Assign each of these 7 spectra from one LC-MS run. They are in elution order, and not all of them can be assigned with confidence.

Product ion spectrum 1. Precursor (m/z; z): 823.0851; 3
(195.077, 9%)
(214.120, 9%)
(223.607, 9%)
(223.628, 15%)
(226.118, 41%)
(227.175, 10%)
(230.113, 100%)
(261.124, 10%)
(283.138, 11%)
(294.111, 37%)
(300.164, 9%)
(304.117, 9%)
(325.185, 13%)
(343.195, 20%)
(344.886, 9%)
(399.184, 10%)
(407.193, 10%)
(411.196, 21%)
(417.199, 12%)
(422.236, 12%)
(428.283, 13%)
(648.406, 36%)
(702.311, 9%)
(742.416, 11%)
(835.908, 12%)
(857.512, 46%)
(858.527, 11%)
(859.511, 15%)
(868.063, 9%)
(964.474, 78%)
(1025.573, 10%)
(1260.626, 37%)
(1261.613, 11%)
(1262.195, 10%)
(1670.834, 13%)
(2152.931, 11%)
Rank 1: not identified

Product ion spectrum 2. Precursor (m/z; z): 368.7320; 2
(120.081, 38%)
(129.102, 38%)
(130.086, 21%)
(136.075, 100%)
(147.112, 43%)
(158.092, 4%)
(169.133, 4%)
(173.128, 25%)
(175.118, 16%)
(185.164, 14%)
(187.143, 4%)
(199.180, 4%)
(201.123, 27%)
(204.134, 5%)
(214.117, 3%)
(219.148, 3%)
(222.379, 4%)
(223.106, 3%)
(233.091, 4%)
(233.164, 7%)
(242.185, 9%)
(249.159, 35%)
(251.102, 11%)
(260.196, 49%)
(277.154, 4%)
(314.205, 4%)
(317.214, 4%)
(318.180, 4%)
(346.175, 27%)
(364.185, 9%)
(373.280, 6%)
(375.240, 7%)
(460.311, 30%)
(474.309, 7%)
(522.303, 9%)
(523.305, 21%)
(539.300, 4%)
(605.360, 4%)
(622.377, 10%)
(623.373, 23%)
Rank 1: none found

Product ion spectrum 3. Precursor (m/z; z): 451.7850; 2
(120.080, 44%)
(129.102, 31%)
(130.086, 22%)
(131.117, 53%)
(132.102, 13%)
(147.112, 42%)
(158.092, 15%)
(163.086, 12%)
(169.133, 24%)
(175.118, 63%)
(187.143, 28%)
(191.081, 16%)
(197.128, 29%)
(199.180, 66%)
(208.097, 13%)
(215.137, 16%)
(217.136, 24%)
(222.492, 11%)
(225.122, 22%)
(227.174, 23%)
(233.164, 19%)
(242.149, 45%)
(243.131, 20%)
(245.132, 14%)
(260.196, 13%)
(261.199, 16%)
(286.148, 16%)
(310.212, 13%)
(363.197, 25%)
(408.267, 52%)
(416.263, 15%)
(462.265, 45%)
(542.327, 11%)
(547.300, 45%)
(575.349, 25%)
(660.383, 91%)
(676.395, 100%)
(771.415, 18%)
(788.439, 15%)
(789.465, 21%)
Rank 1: LLTLVSTR
Probability: 90%
Formula: C40H75N11O12
Protein match: Bromodomain adjacent to zinc finger domain protein 1A (Baz1a, O88379)
Taxon: Mus musculus
Fragment annotation: 676.40 y_6+, 199.18 a_2+, 175.12 y_1+, 462.27 y_4+, 363.20 y_3+, 575.35 y_5+, 227.17 b_2+, 158.09 y_1-NH3+, 310.21 b_3-H2O+

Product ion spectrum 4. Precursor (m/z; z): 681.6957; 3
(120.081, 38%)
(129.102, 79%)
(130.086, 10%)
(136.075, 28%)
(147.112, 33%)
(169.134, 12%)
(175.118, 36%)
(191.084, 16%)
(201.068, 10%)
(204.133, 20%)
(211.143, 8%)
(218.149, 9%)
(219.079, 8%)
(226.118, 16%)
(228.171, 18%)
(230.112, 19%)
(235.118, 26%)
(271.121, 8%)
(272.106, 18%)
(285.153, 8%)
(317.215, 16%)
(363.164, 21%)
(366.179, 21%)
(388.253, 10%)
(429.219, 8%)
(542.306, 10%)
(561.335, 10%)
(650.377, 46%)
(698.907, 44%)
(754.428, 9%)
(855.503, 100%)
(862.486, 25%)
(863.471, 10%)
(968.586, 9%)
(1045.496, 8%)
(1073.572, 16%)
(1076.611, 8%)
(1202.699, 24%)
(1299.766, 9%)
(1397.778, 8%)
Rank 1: MSATQQPPPHIPVQVVGTR
Probability: 90%
Formula: C89H147N27O26S
Protein match: Polyhomeotic-like protein 1 (Phc1, Q64028)
Taxon: Mus musculus
Fragment annotation: 855.50 y_8+, 650.38 y_12++, 698.91 y_13++, 175.12 y_1+, 1202.70 y_11+, 272.11 b_3-H2O+, 191.08 a_2+, 201.07 b_2-H2O+, 542.31 int PPPHI, 968.59 y_9+, 754.43 y_14-NH3++, 219.08 b_2+

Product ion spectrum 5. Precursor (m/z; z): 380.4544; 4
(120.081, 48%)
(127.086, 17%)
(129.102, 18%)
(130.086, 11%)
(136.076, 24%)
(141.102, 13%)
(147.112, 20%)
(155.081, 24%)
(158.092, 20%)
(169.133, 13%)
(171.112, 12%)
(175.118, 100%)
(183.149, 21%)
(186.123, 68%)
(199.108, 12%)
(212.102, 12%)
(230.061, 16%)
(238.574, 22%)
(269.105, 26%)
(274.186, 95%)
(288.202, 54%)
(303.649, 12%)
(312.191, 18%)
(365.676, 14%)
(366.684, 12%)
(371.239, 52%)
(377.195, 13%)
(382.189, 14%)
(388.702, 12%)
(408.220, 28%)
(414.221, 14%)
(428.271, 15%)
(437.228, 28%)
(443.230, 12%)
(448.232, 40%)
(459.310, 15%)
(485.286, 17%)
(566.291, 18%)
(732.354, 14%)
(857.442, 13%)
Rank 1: unidentified

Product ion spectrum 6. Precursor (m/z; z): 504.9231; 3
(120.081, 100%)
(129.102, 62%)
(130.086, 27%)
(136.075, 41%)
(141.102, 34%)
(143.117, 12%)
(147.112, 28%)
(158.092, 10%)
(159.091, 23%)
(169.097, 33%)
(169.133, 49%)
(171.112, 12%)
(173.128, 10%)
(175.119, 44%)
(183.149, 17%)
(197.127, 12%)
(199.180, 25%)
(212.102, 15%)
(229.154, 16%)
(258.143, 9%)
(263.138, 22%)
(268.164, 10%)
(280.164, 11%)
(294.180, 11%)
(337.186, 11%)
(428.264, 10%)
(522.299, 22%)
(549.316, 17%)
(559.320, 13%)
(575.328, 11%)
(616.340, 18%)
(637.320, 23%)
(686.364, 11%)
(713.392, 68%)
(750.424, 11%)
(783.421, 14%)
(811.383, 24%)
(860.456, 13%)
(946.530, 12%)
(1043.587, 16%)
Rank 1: MPLSSHFPGPSSLR
Probability: 90%
Formula: C67H105N19O19S
Protein match: Centriolin (Cntrl, A2AL36)
Taxon: Mus musculus
Fragment annotation: 120.08 imm. F, 713.39 y_7+, 175.12 y_1+, 616.34 y_6+, 860.46 y_8+, 559.32 y_5+, 280.16 y_5++, 158.09 y_1-NH3+

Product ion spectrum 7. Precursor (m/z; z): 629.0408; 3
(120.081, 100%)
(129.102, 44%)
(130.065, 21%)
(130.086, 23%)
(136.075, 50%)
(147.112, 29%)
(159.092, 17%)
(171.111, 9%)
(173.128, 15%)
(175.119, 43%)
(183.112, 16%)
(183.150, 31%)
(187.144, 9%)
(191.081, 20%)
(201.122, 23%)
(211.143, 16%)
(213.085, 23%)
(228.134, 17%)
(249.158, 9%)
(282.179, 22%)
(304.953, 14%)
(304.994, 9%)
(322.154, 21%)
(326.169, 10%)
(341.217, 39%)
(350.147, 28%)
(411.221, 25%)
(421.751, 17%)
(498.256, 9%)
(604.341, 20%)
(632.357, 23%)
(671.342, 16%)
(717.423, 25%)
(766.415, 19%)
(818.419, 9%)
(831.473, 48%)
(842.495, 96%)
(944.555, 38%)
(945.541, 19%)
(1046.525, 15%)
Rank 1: KAFGSILNLVPLAESVVK
Probability: 90%
Formula: C88H149N21O24
Protein match: Thymidine kinase, cytosolic (Tk1, P04184)
Taxon: Mus musculus
Fragment annotation: 120.08 imm. F, 842.50 y_8+, 831.47 b_8+, 129.10 y_1-H2O+, 341.22 int ILN, 944.56 b_9+, 183.15 int PL-CO, 147.11 y_1+, 717.42 b_7+, 411.22 int PLAE, 632.36 y_6+, 201.12 int SI, 130.09 y_1-NH3+, 282.18 int PLA, 604.34 b_6+, 228.13 int LN, 421.75 y_8++, 183.11 b_2-NH3+, 211.14 int PL, 173.13 y_3++, 498.26 int PLAES

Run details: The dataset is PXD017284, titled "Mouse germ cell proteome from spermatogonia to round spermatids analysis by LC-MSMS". The analysed material came from Mus musculus. The sample: material: male germ cells; fraction: fraction 5. The peptides come from proteins digested with trypsin. Data were collected with HCD fragmentation on Q Exactive HF.